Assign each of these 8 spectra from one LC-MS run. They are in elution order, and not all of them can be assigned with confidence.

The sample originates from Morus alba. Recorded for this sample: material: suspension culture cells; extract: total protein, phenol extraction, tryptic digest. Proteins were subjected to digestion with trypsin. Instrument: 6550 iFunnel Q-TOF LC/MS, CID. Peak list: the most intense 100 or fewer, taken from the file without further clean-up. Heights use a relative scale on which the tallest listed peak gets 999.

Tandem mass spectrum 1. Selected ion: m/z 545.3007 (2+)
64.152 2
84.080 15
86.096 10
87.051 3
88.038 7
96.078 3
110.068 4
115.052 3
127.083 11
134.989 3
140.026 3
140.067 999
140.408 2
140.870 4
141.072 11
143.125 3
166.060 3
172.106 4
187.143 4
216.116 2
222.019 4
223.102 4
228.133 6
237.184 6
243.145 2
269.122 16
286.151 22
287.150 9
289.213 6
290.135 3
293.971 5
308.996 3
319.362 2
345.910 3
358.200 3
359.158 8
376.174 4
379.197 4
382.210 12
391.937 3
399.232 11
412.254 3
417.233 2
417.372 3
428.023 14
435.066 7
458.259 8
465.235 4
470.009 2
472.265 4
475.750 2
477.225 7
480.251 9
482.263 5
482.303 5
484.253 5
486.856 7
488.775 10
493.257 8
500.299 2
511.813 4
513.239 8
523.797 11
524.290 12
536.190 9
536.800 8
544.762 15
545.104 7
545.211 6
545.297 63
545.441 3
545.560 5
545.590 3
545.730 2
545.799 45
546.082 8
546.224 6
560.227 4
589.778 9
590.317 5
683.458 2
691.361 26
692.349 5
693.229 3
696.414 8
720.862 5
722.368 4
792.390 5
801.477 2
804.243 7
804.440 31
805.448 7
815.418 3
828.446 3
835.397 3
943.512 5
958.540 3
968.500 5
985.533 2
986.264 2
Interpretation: [Carbamyl]-NKITITNDK
Assignment confidence: 0.30
Close rivals: NK[Carbamyl]ITITNDK 0.10
The peaks do not settle the modification site.
What each peak is (best match): 545.297 (parent^2), 804.440 (y7), 691.361 (y6), 286.151 (b2), 269.122 (b2-NH3), 84.080 (imm. K-NH3), 382.210 (b3-NH3), 399.232 (b3), 86.096 (imm. L/I), 287.150 (y5-NH3^2), 458.259 (y8-NH3^2), 359.158 (y3-NH3), 696.414 (b6-H2O), 88.038 (imm. D), 805.448 (y7+i), 477.225 (y4), 482.263 (b4-H2O), 590.317 (y5), 828.446 (b7)

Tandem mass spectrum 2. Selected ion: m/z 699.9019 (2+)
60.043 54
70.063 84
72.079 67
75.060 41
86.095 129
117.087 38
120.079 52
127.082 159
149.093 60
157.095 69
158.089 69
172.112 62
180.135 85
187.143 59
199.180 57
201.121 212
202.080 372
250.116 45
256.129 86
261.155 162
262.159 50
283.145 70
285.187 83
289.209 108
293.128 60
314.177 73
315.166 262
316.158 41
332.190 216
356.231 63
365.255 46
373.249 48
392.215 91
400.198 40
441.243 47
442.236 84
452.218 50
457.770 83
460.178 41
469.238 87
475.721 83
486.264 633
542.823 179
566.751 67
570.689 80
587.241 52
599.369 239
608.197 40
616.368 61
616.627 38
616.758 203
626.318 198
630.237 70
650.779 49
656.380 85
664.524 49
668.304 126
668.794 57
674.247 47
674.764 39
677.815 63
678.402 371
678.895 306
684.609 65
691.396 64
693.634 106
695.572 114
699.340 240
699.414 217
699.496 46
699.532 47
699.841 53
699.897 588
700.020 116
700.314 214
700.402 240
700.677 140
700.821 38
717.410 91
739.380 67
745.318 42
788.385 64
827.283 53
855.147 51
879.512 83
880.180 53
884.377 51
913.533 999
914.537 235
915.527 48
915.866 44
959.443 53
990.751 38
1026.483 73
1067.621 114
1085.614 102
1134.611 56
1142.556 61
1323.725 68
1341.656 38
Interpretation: SNLK[Carbamyl]PVTLELGGK
Assignment confidence: 0.90
Modifications: carbamylation on K4 | Chemical formula: C61H107N17O20 | Precursor mass error: +1.0 ppm | Order not fixed by the main ion series: P5-V6, L8-L10, G11-K13
What each peak is: 913.533 (y9), 486.264 (b4), 699.897 (parent^2), 202.080 (b2), 315.166 (b3), 700.402 (parent^2+i), 599.369 (y11^2), 914.537 (y9+i), 542.823 (y10^2), 261.155 (y3), 86.095 (imm. L/I), 1067.621 (y10-NH3), 392.215 (b7^2), 717.410 (y7), 469.238 (b4-NH3), 656.380 (y12^2), 70.063 (imm. P), 72.079 (imm. V), 691.396 (parent-NH3^2), 616.368 (y6), 262.159 (y3+i)

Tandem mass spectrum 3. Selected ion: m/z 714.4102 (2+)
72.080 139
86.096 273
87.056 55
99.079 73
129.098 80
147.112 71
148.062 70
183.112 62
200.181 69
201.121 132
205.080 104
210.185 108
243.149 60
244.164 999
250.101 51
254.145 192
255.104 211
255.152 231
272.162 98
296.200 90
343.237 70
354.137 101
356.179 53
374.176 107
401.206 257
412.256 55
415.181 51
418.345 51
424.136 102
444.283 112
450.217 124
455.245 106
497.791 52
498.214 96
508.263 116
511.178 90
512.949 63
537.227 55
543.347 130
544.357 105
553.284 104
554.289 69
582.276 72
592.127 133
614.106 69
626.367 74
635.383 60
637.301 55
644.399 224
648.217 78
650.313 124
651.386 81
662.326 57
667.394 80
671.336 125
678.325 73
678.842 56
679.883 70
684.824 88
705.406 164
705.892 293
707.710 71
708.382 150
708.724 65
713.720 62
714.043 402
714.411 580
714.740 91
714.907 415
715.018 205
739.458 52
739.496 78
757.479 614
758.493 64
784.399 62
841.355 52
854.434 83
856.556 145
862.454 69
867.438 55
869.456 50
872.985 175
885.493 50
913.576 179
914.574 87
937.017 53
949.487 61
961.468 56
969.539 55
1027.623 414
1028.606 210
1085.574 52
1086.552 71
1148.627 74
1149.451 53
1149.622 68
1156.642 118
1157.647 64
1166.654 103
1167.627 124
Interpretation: ASLENGVLTVTVPK
Assignment confidence: 0.75
What each peak is: 244.164 (y2), 757.479 (y7), 714.411 (parent^2), 714.907 (parent^2+i), 1027.623 (y10), 705.892 (parent-NH3^2), 86.096 (imm. L/I), 401.206 (b4), 644.399 (y6), 913.576 (y9), 705.406 (parent-H2O^2), 856.556 (y8), 72.080 (imm. V), 543.347 (y5), 671.336 (b7), 1167.627 (b12-NH3), 1156.642 (y11), 444.283 (y4), 1166.654 (b12-H2O), 272.162 (b3), 498.214 (b5-NH3), 914.574 (y9+i), 626.367 (y12-H2O^2), 147.112 (y1), 343.237 (y3), 1157.647 (y11+i), 635.383 (y12^2), 87.056 (imm. N), 739.458 (y7-H2O), 1085.574 (b11)

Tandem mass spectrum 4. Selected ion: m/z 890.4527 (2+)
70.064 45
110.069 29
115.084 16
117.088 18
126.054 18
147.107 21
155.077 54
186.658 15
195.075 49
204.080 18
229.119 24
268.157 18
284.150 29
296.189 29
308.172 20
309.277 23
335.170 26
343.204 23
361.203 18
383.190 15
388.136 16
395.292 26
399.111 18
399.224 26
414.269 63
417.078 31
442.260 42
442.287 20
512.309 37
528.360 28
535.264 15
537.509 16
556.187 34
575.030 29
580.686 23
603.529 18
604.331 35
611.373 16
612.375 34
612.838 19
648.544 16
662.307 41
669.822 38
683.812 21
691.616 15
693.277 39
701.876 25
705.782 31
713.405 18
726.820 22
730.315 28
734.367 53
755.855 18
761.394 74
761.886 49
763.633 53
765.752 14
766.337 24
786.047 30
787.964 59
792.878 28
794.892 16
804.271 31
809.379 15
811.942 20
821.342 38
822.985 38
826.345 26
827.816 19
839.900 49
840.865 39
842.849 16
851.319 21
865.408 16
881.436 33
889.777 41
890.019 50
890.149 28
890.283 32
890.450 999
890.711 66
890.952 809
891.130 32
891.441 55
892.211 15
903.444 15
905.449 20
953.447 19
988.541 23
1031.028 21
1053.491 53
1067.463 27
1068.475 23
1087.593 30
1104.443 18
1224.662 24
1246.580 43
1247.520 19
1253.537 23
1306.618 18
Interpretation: [Formyl]-ETPEAHVFQADLPGLK
Assignment confidence: 0.65
Close rivals: ET[Formyl]PEAHVFQADLPGLK 0.20
The peaks do not settle the modification site.
What each peak is (best match): 761.394 (y14^2), 414.269 (y4), 70.064 (imm. P), 693.277 (b6), 604.331 (y11-NH3^2), 881.436 (parent-H2O^2), 1087.593 (y10), 110.069 (imm. H), 1067.463 (b9), 1224.662 (y11), 988.541 (y9), 1068.475 (b9+i), 1253.537 (b11), 683.812 (b12^2), 811.942 (y15^2), 612.838 (y11^2), 713.405 (y7)

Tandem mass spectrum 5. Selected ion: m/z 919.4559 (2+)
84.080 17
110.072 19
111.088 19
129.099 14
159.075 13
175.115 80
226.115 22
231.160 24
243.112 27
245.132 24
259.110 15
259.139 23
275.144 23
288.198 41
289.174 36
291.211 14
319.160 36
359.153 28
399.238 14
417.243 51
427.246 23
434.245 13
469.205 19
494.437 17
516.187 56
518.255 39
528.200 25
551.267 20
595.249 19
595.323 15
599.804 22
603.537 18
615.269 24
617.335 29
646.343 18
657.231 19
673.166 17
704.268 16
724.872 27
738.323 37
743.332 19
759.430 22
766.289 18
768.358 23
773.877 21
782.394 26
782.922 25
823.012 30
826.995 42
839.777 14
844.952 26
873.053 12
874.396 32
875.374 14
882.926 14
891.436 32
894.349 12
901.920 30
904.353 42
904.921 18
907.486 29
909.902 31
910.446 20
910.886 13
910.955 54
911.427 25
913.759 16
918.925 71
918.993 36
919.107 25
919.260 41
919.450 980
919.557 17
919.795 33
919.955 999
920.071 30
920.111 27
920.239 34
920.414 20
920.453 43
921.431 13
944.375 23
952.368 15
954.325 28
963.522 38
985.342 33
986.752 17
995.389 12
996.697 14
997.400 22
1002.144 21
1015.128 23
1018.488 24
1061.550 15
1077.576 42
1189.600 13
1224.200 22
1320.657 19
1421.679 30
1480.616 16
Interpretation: [Formyl]-VFDKDQNGFISAAELR
Assignment confidence: 0.85
Modifications: formylation on the N-terminus | Chemical formula: C81H124N22O27 | Precursor mass error: -1.8 ppm | Order not fixed by the main ion series: V1-F2, D5-Q6, G8-F9, S11-A13
What each peak is: 919.955 (parent^2+i), 919.450 (parent^2), 175.115 (y1), 910.955 (parent-NH3^2), 417.243 (y3), 1077.576 (y10), 288.198 (y2), 518.255 (b4), 963.522 (y9), 1421.679 (b13), 359.153 (internal DKD), 724.872 (y13^2), 782.394 (y14^2), 615.269 (b5-H2O), 275.144 (b2), 759.430 (y7), 773.877 (y14-NH3^2), 910.446 (parent-H2O^2), 1320.657 (y12), 743.332 (b6-H2O), 646.343 (y6), 84.080 (imm. K-NH3), 875.374 (b7), 399.238 (y3-H2O)

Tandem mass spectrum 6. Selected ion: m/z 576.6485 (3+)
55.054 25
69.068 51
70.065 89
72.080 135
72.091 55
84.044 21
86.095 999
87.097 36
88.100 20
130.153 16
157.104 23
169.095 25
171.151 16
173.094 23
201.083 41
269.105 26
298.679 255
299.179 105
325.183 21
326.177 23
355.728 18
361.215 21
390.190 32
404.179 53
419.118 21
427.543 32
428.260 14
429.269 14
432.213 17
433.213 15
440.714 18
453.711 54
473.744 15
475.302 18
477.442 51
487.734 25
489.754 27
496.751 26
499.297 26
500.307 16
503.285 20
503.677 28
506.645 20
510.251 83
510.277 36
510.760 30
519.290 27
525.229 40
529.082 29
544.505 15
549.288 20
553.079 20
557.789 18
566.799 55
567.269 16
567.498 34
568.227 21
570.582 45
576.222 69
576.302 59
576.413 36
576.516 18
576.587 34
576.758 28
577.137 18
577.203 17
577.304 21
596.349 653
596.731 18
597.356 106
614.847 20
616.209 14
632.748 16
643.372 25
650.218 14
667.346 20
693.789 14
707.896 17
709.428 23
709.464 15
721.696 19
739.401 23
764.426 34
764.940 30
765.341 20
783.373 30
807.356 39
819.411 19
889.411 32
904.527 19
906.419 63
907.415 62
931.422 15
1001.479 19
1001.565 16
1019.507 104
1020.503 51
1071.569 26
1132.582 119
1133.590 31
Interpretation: EALEGADVVIIPAGVPR, carrying a sodium ion in place of a proton (+21.982 Da) at an undetermined site
Assignment confidence: 0.90
What each peak is: 86.095 (imm. L/I), 596.349 (y6), 298.679 (y6^2), 72.080 (imm. V), 1132.582 (b11), 597.356 (y6+i), 299.179 (y6^2+i), 1019.507 (b10), 70.065 (imm. P), 906.419 (b9), 907.415 (b9+i), 1020.503 (b10+i), 201.083 (b2), 807.356 (b8), 87.097 (imm. L/I+i), 764.426 (y15^2), 1133.590 (b11+i), 499.297 (y5), 643.372 (y13^2), 173.094 (a2), 709.428 (y7), 84.044 (imm. E-H2O), 614.847 (y12^2), 1001.479 (b10-H2O), 707.896 (y14^2), 428.260 (y4)

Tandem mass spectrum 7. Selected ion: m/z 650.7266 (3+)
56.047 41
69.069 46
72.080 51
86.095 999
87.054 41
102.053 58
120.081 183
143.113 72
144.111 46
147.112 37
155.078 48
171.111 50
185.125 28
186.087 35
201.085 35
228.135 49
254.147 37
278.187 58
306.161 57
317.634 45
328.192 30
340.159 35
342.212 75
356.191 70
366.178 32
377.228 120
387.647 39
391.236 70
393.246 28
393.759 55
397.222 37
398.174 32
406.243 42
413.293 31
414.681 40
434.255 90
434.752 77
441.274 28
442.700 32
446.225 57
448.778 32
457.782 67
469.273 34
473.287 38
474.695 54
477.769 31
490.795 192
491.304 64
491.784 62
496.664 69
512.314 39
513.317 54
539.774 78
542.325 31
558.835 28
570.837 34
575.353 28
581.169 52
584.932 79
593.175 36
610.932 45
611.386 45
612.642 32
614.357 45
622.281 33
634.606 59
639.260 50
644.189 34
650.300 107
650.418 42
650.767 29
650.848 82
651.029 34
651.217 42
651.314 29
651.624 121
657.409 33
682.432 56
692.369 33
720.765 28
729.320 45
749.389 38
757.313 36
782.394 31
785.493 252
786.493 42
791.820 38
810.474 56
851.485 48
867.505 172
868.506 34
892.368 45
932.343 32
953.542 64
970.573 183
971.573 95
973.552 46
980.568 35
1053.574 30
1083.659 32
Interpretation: K[Carbamyl]VAVLGAAGGIGQPLALLMK
Assignment confidence: 0.80
Close rivals: [Carbamyl]-KVAVLGAAGGIGQPLALLMK 0.10
The peaks do not settle the modification site.
What each peak is (best match): 86.095 (imm. L/I), 785.493 (y7), 490.795 (b11^2), 970.573 (y9), 867.505 (b10), 377.228 (b8^2), 971.573 (y9+i), 434.255 (b10^2), 342.212 (b3), 356.191 (internal GIGQ), 391.236 (y3), 953.542 (y9-NH3), 682.432 (b7), 810.474 (b9), 72.080 (imm. V), 171.111 (internal VA), 228.135 (internal GGI), 144.111 (a1), 611.386 (b6), 786.493 (y7+i), 147.112 (y1), 254.147 (b2-NH3), 980.568 (b11), 186.087 (internal GQ), 868.506 (b10+i), 570.837 (y11^2), 1083.659 (y10), 542.325 (y10^2), 441.274 (b4), 575.353 (y5), 393.246 (y7^2), 185.125 (internal LA)

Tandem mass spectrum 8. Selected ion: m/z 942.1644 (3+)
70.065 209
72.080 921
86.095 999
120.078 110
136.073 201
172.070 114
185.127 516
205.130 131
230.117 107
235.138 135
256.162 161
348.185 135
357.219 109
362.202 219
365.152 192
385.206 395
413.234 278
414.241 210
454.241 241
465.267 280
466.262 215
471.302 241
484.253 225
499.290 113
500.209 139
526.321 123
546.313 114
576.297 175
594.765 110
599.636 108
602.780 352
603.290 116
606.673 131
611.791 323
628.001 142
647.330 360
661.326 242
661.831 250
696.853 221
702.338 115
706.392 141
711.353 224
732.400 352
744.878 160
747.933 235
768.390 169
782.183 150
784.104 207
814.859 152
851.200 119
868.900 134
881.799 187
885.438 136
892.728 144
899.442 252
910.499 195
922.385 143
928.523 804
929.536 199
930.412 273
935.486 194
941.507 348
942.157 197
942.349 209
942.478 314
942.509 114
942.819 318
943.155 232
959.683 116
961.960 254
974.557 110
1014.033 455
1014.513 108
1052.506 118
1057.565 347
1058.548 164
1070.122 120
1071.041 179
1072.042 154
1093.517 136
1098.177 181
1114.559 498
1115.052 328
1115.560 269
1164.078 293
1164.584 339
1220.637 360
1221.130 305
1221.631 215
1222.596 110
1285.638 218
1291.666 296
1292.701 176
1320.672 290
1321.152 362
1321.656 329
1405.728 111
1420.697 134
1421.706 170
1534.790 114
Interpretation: AIAELVSDWTNVVLAYEPVWAIGTGK and a sodium ion in place of a proton (+21.982 Da), position not fixed by the fragments
Assignment confidence: 0.90
What each peak is: 86.095 (imm. L/I), 72.080 (imm. V), 928.523 (y9), 185.127 (b2), 1114.559 (y20^2), 385.206 (b4), 1220.637 (y11), 732.400 (y7), 1057.565 (y10), 1164.584 (y21^2+i), 1115.052 (y20^2+i), 1291.666 (y12), 1164.078 (y21^2), 1320.672 (y24^2), 1115.560 (y20^2+2i), 454.241 (internal PVWA), 362.202 (y4), 1221.631 (y11+i), 70.065 (imm. P), 136.073 (imm. Y), 942.157 (parent^3), 910.499 (y9-H2O), 1071.041 (y19^2), 1421.706 (b13+i), 256.162 (b3), 1420.697 (b13), 546.313 (y6), 1222.596 (b11)